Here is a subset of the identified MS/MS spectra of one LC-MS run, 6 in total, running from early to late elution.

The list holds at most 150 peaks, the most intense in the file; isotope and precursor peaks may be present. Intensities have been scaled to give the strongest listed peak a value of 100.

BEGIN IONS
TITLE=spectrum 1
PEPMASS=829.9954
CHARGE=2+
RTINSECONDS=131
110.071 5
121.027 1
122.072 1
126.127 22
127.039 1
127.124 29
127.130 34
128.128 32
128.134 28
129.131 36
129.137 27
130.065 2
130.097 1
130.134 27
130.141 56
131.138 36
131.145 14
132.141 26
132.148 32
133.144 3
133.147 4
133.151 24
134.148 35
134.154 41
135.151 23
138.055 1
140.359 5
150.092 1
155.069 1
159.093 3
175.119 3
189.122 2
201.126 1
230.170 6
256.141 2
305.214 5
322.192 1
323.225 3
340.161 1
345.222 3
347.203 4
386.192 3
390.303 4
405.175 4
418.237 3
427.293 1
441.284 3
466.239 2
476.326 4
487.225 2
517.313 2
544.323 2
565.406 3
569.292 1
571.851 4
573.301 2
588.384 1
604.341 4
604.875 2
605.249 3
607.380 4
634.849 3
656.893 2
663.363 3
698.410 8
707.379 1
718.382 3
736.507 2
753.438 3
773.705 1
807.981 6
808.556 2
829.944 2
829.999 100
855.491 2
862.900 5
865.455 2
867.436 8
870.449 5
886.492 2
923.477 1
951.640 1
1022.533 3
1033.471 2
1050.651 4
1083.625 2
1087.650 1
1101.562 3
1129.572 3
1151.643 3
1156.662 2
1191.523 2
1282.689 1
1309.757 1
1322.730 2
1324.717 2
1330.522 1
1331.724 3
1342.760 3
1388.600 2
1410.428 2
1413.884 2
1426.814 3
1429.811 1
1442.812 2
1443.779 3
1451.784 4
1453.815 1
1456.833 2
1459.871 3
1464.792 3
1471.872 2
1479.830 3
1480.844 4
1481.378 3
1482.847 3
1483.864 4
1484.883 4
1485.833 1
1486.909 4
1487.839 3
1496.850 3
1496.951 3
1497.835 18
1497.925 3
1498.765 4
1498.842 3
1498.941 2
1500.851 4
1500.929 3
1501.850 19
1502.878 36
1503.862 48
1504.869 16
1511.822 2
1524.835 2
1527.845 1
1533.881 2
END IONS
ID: [TMTpro]-K[TMTpro]GFNSVATAR
P(correct): 0.90
Chemical formula: C61[13C]14H125N17[15N]4O20
Error: +0.1 ppm
Intensity explained: 63%
Cleavages seen: 7 of 9
From protein: Epoxide hydrolase 1 (EPHX1, P07099)
Residues the ladder does not order: K1-G2, T8-A9
Annotated peaks:
tag reporter 126.127
tag reporter 127.124
tag reporter 127.130
tag reporter 128.128
tag reporter 128.134
tag reporter 129.131
tag reporter 129.137
tag reporter 130.134
tag reporter 130.141
tag reporter 131.138
tag reporter 131.145
tag reporter 132.141
tag reporter 132.148
tag reporter 133.144
tag reporter 133.147
tag reporter 133.151
tag reporter 134.148
tag reporter 134.154
tag reporter 135.151
y1+ 175.119
tag ion 305.214
y3+ 347.203
y4+ 418.237
y5+ 517.313
b5++ 571.851
y6+ 604.341
b7++ 656.893
b8-H2O++ 698.410
y7+ 718.382
p++ 829.999
y8+ 865.455

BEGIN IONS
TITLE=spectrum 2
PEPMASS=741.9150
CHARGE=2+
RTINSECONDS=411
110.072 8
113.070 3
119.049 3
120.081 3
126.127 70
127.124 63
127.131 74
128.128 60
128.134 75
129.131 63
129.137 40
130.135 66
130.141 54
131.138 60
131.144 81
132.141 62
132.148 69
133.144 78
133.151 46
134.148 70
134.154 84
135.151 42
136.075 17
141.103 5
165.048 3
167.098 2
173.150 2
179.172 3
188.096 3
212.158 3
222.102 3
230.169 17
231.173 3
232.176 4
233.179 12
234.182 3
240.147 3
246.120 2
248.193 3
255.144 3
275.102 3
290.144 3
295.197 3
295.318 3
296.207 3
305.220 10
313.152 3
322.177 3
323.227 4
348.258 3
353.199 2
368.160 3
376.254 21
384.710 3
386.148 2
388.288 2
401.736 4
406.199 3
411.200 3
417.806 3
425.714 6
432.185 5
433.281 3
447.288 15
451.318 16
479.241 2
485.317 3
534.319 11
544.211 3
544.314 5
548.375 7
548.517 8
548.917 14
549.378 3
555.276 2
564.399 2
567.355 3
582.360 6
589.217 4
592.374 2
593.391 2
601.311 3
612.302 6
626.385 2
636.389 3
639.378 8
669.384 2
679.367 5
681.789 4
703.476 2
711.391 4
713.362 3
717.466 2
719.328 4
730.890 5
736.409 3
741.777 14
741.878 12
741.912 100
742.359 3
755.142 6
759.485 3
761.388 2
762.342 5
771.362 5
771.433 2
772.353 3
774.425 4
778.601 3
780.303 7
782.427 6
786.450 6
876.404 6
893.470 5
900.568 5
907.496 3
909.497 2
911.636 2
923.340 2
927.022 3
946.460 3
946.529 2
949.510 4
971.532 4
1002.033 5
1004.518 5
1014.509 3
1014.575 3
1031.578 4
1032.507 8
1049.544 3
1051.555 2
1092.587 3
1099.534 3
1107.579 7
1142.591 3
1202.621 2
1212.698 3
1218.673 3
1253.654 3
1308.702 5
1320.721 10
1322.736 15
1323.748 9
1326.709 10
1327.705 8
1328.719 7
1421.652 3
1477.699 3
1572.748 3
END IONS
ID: [TMTpro]-AASYFGMK[TMTpro]
P(correct): 0.99
Chemical formula: C56[13C]14H109N11[15N]4O17S
Error: -2.9 ppm
Intensity explained: 74%
Cleavages seen: 7 of 7
From protein: Sphingosine-1-phosphate lyase 1 (SGPL1, O95470)
Residues the ladder does not order: none
Annotated peaks:
F immonium 120.081
tag reporter 126.127
tag reporter 127.124
tag reporter 127.131
tag reporter 128.128
tag reporter 128.134
tag reporter 129.131
tag reporter 129.137
tag reporter 130.135
tag reporter 130.141
tag reporter 131.138
tag reporter 131.144
tag reporter 132.141
tag reporter 132.148
tag reporter 133.144
tag reporter 133.151
tag reporter 134.148
tag reporter 134.154
tag reporter 135.151
Y immonium 136.075
a1+ 348.258
int YFG 368.160
b1+ 376.254
b2+ 447.288
y1+ 451.318
b3+ 534.319
y2+ 582.360
y3+ 639.378
b4-H2O+ 679.367
p++ 741.912
y4+ 786.450
y5+ 949.510
a7+ 1004.518
b7-H2O+ 1014.509
b7+ 1032.507
y7+ 1107.579

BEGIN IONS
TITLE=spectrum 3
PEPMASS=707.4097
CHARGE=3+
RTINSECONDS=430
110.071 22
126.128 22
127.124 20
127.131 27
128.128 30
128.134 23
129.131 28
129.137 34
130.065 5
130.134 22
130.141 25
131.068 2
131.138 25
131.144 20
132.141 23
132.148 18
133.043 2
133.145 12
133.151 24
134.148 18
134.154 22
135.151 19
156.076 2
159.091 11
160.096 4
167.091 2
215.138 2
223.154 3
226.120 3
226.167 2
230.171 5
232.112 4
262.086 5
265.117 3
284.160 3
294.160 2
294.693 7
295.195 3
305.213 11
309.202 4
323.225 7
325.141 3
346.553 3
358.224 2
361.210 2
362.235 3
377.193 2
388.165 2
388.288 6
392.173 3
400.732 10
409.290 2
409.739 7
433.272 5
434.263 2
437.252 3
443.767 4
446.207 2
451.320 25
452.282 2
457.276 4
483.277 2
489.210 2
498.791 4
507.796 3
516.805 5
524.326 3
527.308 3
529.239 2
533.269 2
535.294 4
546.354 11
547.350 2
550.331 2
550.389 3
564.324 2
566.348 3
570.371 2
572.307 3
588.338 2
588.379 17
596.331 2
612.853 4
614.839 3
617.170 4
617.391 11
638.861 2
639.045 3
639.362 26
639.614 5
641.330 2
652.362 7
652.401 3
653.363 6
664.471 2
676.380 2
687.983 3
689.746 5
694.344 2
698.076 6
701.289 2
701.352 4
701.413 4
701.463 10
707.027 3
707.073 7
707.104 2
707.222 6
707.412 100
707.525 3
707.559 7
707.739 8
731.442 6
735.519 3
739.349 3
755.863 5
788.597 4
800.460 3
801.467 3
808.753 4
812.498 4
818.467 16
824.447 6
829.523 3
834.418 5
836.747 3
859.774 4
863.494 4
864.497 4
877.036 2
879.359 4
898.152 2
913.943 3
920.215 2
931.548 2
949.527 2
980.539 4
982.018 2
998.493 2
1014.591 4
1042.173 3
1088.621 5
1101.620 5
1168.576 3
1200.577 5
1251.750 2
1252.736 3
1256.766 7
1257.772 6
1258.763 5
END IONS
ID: [TMTpro]-GAIANSLTC[Carbamidomethyl]VQLHK[TMTpro]
P(correct): 0.99
Chemical formula: C80[13C]14H160N22[15N]4O26S
Error: +0.2 ppm
Intensity explained: 63%
Cleavages seen: 12 of 13
From protein: Disco-interacting protein 2 homolog C (DIP2C, Q9Y2E4)
Residues the ladder does not order: C9-V10
Annotated peaks:
H immonium 110.071
tag reporter 126.128
tag reporter 127.124
tag reporter 127.131
tag reporter 128.128
tag reporter 128.134
tag reporter 129.131
tag reporter 129.137
tag reporter 130.134
tag reporter 130.141
tag reporter 131.138
tag reporter 131.144
tag reporter 132.141
tag reporter 132.148
C(cam) immonium 133.043
tag reporter 133.145
tag reporter 133.151
tag reporter 134.148
tag reporter 134.154
tag reporter 135.151
y2++ 294.693
y2++ 13C 295.195
tag ion 305.213
b1+ 362.235
int C[Carbamidomethyl]VQ 388.165
b2+ 433.272
y1+ 451.320
int TC[Carbamidomethyl]VQ 489.210
b3+ 546.354
y2-H2O+ 570.371
y2+ 588.379
b4+ 617.391
p-H2O+++ 701.413
y3+ 701.463
p+++ 707.412
b5+ 731.442
b6-H2O+ 800.460
b6-H2O+ 13C 801.467
y4-NH3+ 812.498
b6+ 818.467
y4+ 829.523
b7+ 931.548
b8-H2O+ 1014.591
y6+ 1088.621

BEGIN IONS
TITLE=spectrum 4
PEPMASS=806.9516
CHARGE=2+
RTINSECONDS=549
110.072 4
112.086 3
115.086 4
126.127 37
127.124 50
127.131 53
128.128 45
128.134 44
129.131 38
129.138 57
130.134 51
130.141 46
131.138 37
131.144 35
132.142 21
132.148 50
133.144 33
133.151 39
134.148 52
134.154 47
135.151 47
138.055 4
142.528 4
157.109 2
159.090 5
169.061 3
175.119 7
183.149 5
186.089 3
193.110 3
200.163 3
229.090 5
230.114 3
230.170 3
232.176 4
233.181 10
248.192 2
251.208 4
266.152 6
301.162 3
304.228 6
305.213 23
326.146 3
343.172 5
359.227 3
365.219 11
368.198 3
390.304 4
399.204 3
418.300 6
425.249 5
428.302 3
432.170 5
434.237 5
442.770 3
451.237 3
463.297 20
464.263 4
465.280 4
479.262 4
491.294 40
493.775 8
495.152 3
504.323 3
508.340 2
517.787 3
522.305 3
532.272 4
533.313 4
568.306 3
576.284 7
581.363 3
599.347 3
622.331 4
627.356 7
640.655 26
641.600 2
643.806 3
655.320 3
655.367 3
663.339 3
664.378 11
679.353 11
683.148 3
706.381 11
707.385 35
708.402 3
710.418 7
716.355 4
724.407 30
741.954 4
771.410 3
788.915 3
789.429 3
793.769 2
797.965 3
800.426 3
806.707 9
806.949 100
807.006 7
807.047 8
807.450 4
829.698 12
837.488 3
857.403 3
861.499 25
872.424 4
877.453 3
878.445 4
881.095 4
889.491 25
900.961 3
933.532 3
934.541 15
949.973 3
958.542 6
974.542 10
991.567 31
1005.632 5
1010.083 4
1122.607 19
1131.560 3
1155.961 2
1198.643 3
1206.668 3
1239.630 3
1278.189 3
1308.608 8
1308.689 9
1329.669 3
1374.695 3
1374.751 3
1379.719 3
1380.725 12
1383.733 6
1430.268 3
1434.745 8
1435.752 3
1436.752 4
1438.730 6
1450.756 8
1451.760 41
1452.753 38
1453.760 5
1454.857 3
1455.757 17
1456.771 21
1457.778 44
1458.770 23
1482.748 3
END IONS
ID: [TMTpro]-WMGPIPPAVNAR
P(correct): 0.99
Chemical formula: C68[13C]7H118N18[15N]2O17S
Error: +0.4 ppm
Intensity explained: 66%
Cleavages seen: 7 of 11
From protein: Glutathione S-transferase kappa 1 (GSTK1, Q9Y2Q3)
Residues the ladder does not order: P7-A11
Annotated peaks:
R-NH3 immonium 112.086
tag reporter 126.127
tag reporter 127.124
tag reporter 127.131
tag reporter 128.128
tag reporter 128.134
tag reporter 129.131
tag reporter 129.138
tag reporter 130.134
tag reporter 130.141
tag reporter 131.138
tag reporter 131.144
tag reporter 132.142
tag reporter 132.148
tag reporter 133.144
tag reporter 133.151
tag reporter 134.148
tag reporter 134.154
tag reporter 135.151
y1-H2O+ 157.109
W immonium 159.090
y1+ 175.119
int PPA 266.152
tag ion 305.213
y3-NH3+ 343.172
int GPIP 365.219
int MGPI 399.204
a1+ 463.297
int PPAVN 479.262
b1+ 491.294
b2+ 622.331
y6+ 627.356
b3+ 679.353
y7-NH3+ 707.385
y7+ 724.407
p++ 806.949
p++ 13C 807.450
y8+ 837.488
a5+ 861.499
b5+ 889.491
y9+ 934.541
y10-NH3+ 974.542
y10+ 991.567
y11+ 1122.607

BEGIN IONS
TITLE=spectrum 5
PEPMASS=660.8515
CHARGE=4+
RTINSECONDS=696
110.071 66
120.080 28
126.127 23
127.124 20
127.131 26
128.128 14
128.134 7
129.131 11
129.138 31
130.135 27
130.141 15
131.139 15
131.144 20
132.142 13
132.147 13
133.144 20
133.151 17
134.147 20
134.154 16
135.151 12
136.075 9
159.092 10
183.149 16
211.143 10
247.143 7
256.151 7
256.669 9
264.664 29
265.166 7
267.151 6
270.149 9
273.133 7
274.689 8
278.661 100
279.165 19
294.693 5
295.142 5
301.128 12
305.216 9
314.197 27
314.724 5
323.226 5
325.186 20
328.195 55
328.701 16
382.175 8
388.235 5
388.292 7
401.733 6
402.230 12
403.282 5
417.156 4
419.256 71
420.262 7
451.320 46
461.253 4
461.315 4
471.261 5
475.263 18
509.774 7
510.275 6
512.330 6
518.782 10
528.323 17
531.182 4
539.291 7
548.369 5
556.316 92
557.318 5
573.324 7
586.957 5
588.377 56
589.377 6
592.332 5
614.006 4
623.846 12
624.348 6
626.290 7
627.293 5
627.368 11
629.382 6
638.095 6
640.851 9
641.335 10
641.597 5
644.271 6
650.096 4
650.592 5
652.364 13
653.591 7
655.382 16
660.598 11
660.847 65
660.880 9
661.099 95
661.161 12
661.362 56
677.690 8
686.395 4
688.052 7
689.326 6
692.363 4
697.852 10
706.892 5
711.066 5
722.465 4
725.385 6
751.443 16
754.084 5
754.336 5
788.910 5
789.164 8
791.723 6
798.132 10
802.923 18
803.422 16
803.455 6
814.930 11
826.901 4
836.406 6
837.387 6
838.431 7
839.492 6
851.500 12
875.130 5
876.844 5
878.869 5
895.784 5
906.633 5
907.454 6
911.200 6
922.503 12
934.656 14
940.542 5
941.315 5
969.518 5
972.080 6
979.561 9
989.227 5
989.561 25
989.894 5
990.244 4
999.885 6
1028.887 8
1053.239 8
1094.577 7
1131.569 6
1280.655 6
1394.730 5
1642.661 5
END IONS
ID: [TMTpro]-NHVFFSPINWDDLYHK[TMTpro]
P(correct): 0.99
Chemical formula: C113[13C]14H180N26[15N]4O31
Error: -0.5 ppm
Intensity explained: 67%
Cleavages seen: 13 of 15
From protein: Serine/threonine-protein kinase Sgk2 (SGK2, Q9HBY8)
Residues the ladder does not order: P7-I8, D12-L13
Annotated peaks:
H immonium 110.071
F immonium 120.080
tag reporter 126.127
tag reporter 127.124
tag reporter 127.131
tag reporter 128.128
tag reporter 128.134
tag reporter 129.131
tag reporter 129.138
tag reporter 130.135
tag reporter 130.141
tag reporter 131.139
tag reporter 131.144
tag reporter 132.142
tag reporter 132.147
tag reporter 133.144
tag reporter 133.151
tag reporter 134.147
tag reporter 134.154
tag reporter 135.151
Y immonium 136.075
W immonium 159.092
int PI-CO 183.149
int PI 211.143
int VF 247.143
int FF-CO 267.151
b2-NH3++ 270.149
int NW-CO 273.133
b2++ 278.661
b2++ 13C 279.165
y2++ 294.693
int FF 295.142
int NW 301.128
tag ion 305.216
int PIN 325.186
b3++ 328.195
int FFS 382.175
b4++ 401.733
b1+ 419.256
b1+ 13C 420.262
y1+ 451.320
b5++ 475.263
b6-H2O++ 509.774
b6-H2O++ 13C 510.275
b6++ 518.782
a2+ 528.323
int NWDD 531.182
b2-NH3+ 539.291
b2+ 556.316
b2+ 13C 557.318
y2+ 588.377
y2+ 13C 589.377
b8++ 623.846
b8++ 13C 624.348
int PINWD 626.290
int PINWD 13C 627.293
b3+ 655.382
p++++ 660.847
p++++ 13C 661.099
y8++ 697.852
y3+ 751.443
y10++ 802.923
y10++ 13C 803.422
y5+ 979.561
y6+ 1094.577
y7+ 1280.655

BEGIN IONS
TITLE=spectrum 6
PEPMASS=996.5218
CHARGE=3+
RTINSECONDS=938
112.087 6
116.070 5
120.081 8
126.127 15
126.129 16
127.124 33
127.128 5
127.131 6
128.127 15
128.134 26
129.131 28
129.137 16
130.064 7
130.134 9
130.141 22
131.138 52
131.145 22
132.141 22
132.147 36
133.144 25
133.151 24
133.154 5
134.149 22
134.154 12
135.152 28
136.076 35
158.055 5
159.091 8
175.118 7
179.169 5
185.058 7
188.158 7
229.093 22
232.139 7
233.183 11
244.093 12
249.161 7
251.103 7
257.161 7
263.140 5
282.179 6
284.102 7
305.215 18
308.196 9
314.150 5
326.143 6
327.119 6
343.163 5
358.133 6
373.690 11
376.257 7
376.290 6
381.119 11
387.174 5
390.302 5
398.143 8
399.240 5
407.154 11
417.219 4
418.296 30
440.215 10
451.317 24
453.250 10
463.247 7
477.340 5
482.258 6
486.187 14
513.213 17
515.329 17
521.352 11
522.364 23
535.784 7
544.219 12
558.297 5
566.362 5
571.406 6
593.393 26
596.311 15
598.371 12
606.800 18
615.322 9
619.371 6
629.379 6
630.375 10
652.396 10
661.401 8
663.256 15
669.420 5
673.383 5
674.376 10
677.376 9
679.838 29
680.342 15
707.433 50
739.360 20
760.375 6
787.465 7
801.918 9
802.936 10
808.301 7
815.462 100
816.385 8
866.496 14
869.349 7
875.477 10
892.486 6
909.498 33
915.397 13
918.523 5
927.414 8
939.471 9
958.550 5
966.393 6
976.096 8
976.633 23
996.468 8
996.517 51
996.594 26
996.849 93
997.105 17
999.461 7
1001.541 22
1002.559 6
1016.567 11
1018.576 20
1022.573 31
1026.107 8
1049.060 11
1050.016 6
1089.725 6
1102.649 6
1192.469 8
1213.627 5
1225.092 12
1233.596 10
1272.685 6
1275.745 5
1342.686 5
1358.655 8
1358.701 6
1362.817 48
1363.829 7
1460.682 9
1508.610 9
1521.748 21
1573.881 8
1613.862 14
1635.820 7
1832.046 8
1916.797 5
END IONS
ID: [TMTpro]-ALYYWNNEYIMSLISDNAAK[TMTpro]
P(correct): 0.99
Chemical formula: C125[13C]14H209N27[15N]4O39S
Error: +1.3 ppm
Intensity explained: 52%
Cleavages seen: 13 of 19
From protein: Serine/threonine-protein phosphatase 2A 56 kDa regulatory subunit gamma isoform (PPP2R5C, Q13362)
Residues the ladder does not order: L2-Y3, N6-E8, M11-L13, S15-D16
Annotated peaks:
tag reporter 126.127
tag reporter 126.129
tag reporter 127.124
tag reporter 127.128
tag reporter 127.131
tag reporter 128.127
tag reporter 128.134
tag reporter 129.131
tag reporter 129.137
tag reporter 130.134
tag reporter 130.141
tag reporter 131.138
tag reporter 131.145
tag reporter 132.141
tag reporter 132.147
tag reporter 133.144
tag reporter 133.151
tag reporter 133.154
tag reporter 134.149
tag reporter 134.154
tag reporter 135.152
Y immonium 136.076
W immonium 159.091
tag ion 305.215
int NNE 358.133
b1+ 376.257
int NEY 407.154
int LYY 440.215
y1+ 451.317
int YYW 513.213
y2+ 522.364
int WNNE 544.219
y3+ 593.393
b3+ 652.396
y10++ 677.376
y4+ 707.433
a4+ 787.465
b4+ 815.462
y6-NH3+ 892.486
y6+ 909.498
p+++ 996.517
p+++ 13C 996.849
b5+ 1001.541
y7+ 1022.573
b8+ 1358.655
b9+ 1521.748

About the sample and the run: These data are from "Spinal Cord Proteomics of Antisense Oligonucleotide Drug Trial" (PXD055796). Source organism: Homo sapiens. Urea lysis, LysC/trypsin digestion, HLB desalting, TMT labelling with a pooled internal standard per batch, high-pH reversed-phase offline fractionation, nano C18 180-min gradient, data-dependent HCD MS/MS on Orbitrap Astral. The sample: run type: fraction series; material: spinal cord tissue; extract: high-pH reversed-phase peptide fraction; fraction: 24. Proteins were digested with trypsin. MS2 spectra: HCD, acquired on Orbitrap Astral.